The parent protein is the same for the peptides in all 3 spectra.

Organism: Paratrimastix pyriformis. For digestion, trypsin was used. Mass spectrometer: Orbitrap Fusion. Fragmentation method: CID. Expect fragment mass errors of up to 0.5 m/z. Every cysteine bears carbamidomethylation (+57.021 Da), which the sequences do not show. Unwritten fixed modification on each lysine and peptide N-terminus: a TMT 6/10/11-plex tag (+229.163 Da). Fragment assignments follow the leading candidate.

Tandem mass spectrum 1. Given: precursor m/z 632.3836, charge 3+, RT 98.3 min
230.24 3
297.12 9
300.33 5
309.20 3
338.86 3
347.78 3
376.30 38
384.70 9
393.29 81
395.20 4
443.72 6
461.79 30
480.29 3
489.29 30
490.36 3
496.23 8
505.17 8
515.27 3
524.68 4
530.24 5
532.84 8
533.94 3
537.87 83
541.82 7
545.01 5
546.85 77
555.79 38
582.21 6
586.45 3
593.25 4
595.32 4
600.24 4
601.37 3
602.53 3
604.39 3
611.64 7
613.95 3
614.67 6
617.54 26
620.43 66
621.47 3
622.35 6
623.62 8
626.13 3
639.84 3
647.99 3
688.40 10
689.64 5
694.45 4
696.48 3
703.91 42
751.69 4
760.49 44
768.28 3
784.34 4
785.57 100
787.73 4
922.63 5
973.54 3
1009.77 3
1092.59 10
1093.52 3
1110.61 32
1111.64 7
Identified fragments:
785.57: y5
393.29: y5++
546.85: b8-H2O++
760.49: b12++
703.91: b11++
376.30: y1
555.79: b8++
1110.61: b8
461.79: b6++
489.29: y2
617.54: y3
688.40: y4
1092.59: b8-H2O
297.12: b3++
505.17: b7++
1111.64: b8 isotope
545.01: y8++
922.63: b6
694.45: b4
1009.77: b7
480.29: b2
490.36: y2 isotope
604.39: b9++
1093.52: b8-H2O isotope
973.54: y7
639.84: b10++
Sequence: LHITLDSTPAQLK (0.99)

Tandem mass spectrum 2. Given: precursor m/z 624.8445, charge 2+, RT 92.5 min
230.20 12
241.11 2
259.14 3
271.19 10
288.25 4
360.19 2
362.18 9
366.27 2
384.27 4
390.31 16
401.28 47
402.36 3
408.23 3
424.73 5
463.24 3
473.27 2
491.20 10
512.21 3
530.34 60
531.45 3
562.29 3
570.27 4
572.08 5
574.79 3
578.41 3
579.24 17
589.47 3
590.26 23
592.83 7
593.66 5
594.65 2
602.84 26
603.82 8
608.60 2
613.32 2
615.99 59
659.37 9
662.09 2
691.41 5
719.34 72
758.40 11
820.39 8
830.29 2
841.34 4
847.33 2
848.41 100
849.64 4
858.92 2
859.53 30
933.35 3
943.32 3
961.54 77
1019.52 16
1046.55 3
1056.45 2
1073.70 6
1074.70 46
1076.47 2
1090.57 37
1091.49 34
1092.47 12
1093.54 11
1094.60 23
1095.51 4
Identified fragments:
848.41: b5
961.54: b6
719.34: b4
530.34: y4
615.99: precursor-H2O++
401.28: y3
1074.70: b7
859.53: y7
590.26: b3
390.31: b1
758.40: y6
271.19: y2-NH3
491.20: b2
659.37: y5
362.18: a1
820.39: a5
691.41: a4
384.27: y3-NH3
288.25: y2
463.24: a2
402.36: y3 isotope
1046.55: a7
531.45: y4 isotope
562.29: a3
473.27: b2-H2O
Sequence: CTVEELLR (0.99)

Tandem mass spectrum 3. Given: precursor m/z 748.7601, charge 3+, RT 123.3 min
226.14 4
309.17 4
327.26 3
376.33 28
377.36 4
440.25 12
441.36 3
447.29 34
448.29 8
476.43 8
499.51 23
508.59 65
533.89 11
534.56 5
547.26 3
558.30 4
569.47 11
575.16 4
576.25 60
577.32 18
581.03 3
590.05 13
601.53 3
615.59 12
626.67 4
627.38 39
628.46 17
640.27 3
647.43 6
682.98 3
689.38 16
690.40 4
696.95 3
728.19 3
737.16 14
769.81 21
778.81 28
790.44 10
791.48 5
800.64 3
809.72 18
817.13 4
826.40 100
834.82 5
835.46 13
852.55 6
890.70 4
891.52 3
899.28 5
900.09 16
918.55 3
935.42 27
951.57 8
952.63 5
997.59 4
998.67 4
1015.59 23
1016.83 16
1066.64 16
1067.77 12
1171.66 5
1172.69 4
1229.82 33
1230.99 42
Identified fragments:
826.40: b13-H2O++
508.59: y7++
576.25: y3
627.38: b4
447.29: y2
1229.82: b9
778.81: b12++
376.33: y1
935.42: b15++
1015.59: y7
577.32: y3 isotope
809.72: y12++
628.46: b4 isotope
689.38: y4
1066.64: b8
590.05: y8++
835.46: b6-NH3 or b13++
615.59: b9++
440.25: b2-NH3
1067.77: b8 isotope
533.89: b8++
790.44: y5
448.29: y2 isotope
476.43: b7++
647.43: y9++
852.55: b6
791.48: y5 isotope
690.40: y4 isotope
997.59: y7-H2O
377.36: y1 isotope
558.30: y3-H2O
696.95: y10++
441.36: b2-NH3 isotope
918.55: y6
Sequence: LNGLPQVDYPQTLEAK (0.99)

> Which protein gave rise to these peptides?
4-alpha-glucanotransferase (PAPYR_1866, A0ABQ8UTR8).

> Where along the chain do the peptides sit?
LNGLPQVDYPQTLEAK (426-441), LHITLDSTPAQLK (730-742), CTVEELLR (999-1006).

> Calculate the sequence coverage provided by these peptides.
The peptides cover 37 of the 1027 residues, i.e. 4%.